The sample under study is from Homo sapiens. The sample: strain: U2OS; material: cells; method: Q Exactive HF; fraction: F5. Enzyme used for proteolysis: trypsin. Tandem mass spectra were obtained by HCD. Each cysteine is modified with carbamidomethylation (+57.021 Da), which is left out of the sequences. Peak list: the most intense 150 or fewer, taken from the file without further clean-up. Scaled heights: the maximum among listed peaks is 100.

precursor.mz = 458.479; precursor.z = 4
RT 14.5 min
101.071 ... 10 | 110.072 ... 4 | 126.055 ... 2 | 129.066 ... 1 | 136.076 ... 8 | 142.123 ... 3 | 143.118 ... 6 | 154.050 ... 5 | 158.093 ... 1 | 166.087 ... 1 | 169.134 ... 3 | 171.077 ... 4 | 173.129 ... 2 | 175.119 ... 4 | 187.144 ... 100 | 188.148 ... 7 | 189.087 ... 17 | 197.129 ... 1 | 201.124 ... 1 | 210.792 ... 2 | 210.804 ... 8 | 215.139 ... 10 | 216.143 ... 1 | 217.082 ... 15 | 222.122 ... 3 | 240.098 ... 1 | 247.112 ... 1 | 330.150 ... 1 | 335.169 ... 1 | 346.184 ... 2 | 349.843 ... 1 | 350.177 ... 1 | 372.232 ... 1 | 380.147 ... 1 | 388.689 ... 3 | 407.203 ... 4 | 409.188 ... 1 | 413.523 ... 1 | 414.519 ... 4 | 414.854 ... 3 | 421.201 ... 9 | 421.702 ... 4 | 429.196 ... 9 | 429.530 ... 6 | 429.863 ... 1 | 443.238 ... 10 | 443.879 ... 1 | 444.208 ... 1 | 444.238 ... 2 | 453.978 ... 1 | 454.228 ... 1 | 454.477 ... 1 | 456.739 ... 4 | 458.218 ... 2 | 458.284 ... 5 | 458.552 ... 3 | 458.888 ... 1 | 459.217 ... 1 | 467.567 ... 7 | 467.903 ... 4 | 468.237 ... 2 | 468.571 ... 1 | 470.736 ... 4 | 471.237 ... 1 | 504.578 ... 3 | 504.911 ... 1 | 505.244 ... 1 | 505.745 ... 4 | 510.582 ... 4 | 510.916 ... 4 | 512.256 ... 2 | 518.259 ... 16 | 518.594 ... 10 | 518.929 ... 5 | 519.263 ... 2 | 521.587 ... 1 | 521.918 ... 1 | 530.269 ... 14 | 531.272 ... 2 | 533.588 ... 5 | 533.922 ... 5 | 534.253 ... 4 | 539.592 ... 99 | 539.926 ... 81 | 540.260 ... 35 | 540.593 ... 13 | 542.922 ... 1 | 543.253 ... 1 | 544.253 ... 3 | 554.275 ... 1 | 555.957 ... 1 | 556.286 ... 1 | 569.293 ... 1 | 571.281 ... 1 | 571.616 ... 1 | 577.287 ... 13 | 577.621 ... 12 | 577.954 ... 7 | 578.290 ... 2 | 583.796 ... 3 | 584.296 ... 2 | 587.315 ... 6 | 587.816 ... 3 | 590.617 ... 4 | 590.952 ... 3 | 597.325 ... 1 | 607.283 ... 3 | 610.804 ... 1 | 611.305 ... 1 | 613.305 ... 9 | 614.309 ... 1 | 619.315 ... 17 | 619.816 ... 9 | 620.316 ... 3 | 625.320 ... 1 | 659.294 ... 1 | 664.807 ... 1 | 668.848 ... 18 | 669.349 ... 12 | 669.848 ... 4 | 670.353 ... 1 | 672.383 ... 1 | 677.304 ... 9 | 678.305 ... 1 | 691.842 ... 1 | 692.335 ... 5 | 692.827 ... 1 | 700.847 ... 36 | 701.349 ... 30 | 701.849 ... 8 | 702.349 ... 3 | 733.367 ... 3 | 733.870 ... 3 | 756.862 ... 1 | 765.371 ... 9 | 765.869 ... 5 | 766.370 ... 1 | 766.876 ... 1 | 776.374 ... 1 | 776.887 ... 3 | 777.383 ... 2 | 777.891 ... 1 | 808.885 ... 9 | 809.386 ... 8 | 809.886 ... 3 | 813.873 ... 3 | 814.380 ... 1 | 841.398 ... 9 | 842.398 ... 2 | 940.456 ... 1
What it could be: {"TLSEYARPHVM[+15.9949]SPGNR": "99%"}
Molecular formula: C77H123N25O25S
Calculated monoisotopic mass: 1829.8843 Da
Source protein: Atrophin-1 (ATN1, P54259)
Position in protein: 885-900
Protein's organism: Homo sapiens
Measured neutral mass: 1829.887 Da
Matched peaks:
imm. H 110.072
imm. Y 136.076
y1-NH3 158.093
int(LS-CO) 173.129
y1 175.119
a2 187.144
a2 isotope 188.148
int(SE-CO) 189.087
b2-H2O 197.129
int(LS) 201.124
b2 215.139
b2 isotope 216.143
int(SE) 217.082
y4^2 222.122
int(VM[+15.9949]) 247.112
y6-H2O^2 330.150
y3 346.184
int(SEY) 380.147
y7^2 388.689
y4 443.238
y4 isotope 444.238
p-H2O^4 453.978
p-H2O^4 isotope 454.228
p-H2O^4 2nd isotope 454.477
y12^3 467.567
y12^3 isotope 467.903
y12^3 2nd isotope 468.237
y12^3 3rd isotope 468.571
y9^2 505.745
y13^3 510.582
y13^3 isotope 510.916
y5-H2O 512.256
y5 530.269
y5 isotope 531.272
y14^3 539.592
y14^3 isotope 539.926
y14^3 2nd isotope 540.260
y14^3 3rd isotope 540.593
b10-NH3^2 569.293
y15^3 577.287
y15^3 isotope 577.621
y15^3 2nd isotope 577.954
y15^3 3rd isotope 578.290
y10^2 583.796
y10^2 isotope 584.296
y11-CH4SO^2 587.315
y11-CH4SO^2 isotope 587.816
y11-NH3^2 610.804
y11-NH3^2 isotope 611.305
y6-CH4SO 613.305
y6-CH4SO isotope 614.309
y11^2 619.315
y11^2 isotope 619.816
y11^2 2nd isotope 620.316
y6-H2O 659.294
y12-CH4SO^2 668.848
y12-CH4SO^2 isotope 669.349
y12-CH4SO^2 2nd isotope 669.848
y12-CH4SO^2 3rd isotope 670.353
y6 677.304
y6 isotope 678.305
y12-H2O^2 691.842
y12-NH3^2 692.335
y12^2 700.847
y12^2 isotope 701.349
y12^2 2nd isotope 701.849
y12^2 3rd isotope 702.349
y13-CH4SO^2 733.367
y13-CH4SO^2 isotope 733.870
y13-NH3^2 756.862
y13^2 765.371
y13^2 isotope 765.869
y13^2 2nd isotope 766.370
y13^2 3rd isotope 766.876
y7 776.374
y14-CH4SO^2 776.887
y14-CH4SO^2 isotope 777.383
y14-CH4SO^2 2nd isotope 777.891
y14^2 808.885
y14^2 isotope 809.386
y14^2 2nd isotope 809.886